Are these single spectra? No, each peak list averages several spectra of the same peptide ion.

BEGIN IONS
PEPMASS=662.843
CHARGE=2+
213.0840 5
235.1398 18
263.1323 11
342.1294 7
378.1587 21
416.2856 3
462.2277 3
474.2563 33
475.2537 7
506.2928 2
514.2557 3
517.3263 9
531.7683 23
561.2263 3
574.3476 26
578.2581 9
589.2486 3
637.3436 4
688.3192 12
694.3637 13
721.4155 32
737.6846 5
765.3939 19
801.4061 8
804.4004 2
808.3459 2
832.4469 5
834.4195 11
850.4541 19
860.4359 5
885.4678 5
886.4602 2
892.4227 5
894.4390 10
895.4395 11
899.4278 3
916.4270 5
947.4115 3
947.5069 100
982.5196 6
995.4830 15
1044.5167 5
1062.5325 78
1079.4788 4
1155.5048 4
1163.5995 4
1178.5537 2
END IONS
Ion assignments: 416.29 y4, 517.33 y5 +T, 574.35 y6 +G, 721.42 y7 +F, 850.45 y8 +E, 947.51 y9 +P, 474.26 y9^2+, 1062.53 y10 +D, 531.77 y10^2+, 263.13 b2 +YV, 378.16 b3 +D, 808.35 b7, 1178.55 b11, 832.45 y8-H2O, 1044.52 y10-H2O, 235.14 a2, 213.08 DP internal, 342.13 DPE internal, 589.25 PEFGTG internal
ID: YVDPEFGTGVLK
Match confidence: 0.99
Calculated mass: 1323.6711 Da
Share of listed intensity explained: 69%
Order not fixed by the main ion series: Y1-V2, G9-L11

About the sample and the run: This one is from Zea mays. Fragmentation: CID.